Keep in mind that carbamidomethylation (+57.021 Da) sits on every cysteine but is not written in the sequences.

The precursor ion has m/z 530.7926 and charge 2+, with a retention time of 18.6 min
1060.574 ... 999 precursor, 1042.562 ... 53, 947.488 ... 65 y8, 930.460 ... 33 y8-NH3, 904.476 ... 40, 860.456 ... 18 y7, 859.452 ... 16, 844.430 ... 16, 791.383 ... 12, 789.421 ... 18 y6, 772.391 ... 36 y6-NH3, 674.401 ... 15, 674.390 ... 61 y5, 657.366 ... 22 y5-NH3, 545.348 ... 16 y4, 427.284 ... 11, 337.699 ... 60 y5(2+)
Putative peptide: LSADETLRR (confident, 99%)
Modifications: none
Monoisotopic mass: 1059.5673 Da
Bonds covered: 5 of 8
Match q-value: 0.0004
Organism: Caulobacter vibrioides
Residues whose order the peaks leave open: T6-R9

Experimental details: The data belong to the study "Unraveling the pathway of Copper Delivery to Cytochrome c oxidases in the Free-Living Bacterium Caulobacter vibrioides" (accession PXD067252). This sample is of Caulobacter vibrioides NA1000 origin. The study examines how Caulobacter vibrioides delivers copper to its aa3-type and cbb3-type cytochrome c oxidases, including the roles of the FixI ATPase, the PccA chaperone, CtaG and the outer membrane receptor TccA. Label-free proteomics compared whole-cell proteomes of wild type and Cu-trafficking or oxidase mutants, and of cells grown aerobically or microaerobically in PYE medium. Conditions of this sample: strain: NA1000; material: whole cells. Proteolysis was carried out with trypsin. Spectra were acquired on timsTOF Pro.